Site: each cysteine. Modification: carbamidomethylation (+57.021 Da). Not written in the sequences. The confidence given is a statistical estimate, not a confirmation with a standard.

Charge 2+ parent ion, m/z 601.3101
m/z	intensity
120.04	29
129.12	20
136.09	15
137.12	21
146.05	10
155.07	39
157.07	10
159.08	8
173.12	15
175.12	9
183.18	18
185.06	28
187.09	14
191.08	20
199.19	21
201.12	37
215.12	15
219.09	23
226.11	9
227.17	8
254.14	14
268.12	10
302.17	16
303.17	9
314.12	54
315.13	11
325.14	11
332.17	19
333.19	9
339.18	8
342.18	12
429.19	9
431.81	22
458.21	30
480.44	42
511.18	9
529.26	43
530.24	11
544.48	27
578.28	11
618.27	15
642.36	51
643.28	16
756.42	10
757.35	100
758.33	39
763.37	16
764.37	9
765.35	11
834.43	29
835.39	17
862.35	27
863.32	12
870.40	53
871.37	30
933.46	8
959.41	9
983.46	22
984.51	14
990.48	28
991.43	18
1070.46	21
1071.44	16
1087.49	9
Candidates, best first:
1) MSLIDLAGSER[Label:13C(6)15N(4)] (0.99)
Modifications: a heavy SILAC label on R11 | Chemical formula: C43[13C]6H86N10[15N]4O18S | Error: +0.7 ppm | Intensity explained: 48% | Order not fixed by the main ion series: G8-S9
Fragment ions:
185.06 → y1
314.12 → y2
458.21 → y4
529.26 → y5
642.36 → y6
757.35 → y7
870.40 → y8
983.46 → y9
1070.46 → y10
219.09 → b2
332.17 → b3
511.18 → y5-H2O
201.12 → b2-H2O
191.08 → a2
530.24 → y5 M+1
643.28 → y6 M+1
758.33 → y7 M+1
871.37 → y8 M+1
984.51 → y9 M+1
1071.44 → y10 M+1

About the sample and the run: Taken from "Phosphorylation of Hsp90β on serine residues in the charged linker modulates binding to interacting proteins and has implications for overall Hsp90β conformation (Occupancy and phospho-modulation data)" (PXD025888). The sample derives from Homo sapiens. The spectra were recorded on Orbitrap Fusion. MS2 resolution: low (0.5 m/z tolerance).